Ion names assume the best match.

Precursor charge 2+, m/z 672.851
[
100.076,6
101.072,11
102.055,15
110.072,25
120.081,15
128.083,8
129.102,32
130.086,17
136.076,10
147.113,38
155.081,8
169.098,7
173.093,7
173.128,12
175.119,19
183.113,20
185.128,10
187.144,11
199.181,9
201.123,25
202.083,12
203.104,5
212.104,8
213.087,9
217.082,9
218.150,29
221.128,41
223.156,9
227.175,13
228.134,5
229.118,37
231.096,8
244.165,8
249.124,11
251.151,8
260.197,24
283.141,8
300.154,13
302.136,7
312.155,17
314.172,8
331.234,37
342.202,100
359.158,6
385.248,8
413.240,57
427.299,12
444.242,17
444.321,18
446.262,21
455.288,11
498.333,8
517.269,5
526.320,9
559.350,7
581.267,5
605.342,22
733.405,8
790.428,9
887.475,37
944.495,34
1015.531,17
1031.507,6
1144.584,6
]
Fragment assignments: y5 (605.342), y7 (733.405), y8 (790.428), y9 (887.475), y9++ (444.242), y10 (944.495), y11 (1015.531), y12 (1144.584), b2 (201.123), b2-H2O (183.113), b3-H2O (312.155), a2 (173.128), internal GPG (212.104), internal AGPG (283.141), internal TEA (302.136), internal TEAG (359.158), immonium E (102.055), immonium Y (136.076)
Likeliest peptide: VTEAGPGGAPVYRA [99%]
Mods: none
Bond coverage: 7 of 13
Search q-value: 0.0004
From protein: Plectin/eS10 N-terminal domain-containing protein (rps-10, O01869)
Organism: Caenorhabditis elegans
Cleavage: one end was not made by the enzyme

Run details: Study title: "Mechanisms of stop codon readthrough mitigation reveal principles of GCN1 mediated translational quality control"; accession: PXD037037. The study covers Caenorhabditis elegans and Homo sapiens. The proteins were cleaved with trypsin. Instrument: Q Exactive HF; fragmentation: HCD.